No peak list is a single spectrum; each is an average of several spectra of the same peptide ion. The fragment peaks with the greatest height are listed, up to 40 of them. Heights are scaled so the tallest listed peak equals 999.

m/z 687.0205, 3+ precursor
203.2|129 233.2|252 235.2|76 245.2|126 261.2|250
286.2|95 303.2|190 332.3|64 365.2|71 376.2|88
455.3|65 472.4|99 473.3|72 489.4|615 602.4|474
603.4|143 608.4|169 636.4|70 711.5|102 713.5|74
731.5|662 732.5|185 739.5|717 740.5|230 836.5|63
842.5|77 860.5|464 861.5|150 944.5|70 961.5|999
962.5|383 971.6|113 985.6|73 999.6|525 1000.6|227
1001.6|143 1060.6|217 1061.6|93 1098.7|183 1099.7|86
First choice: LLHPFMPYVTEELWQR
Conf.: near certain, 99%
Formula: C98H143N23O24S
Calculated monoisotopic mass: 2058.0397 Da
Backbone bonds with an ion: 10 of 15
Residues the ladder does not order: L1-F5, Q15-R16
Peak labels:
303.2	y_2
489.4	y_3
245.2	y_3(2+)
602.4	y_4
731.5	y_5
860.5	y_6
961.5	y_7
1060.6	y_8
608.4	b_5
739.5	b_6
836.5	b_7
999.6	b_8
1098.7	b_9
286.2	y_2-NH3
472.4	y_3-NH3
713.5	y_5-H2O
842.5	y_6-H2O
944.5	y_7-NH3
711.5	a_6
603.4	y_4+i
732.5	y_5+i
740.5	b_6+i
861.5	y_6+i
962.5	y_7+i
1000.6	b_8+i
1061.6	y_8+i
1099.7	b_9+i

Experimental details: The material is from Zea mays. Fragmentation = HCD. Fragments were measured at unit resolution, so match them within 0.5 m/z.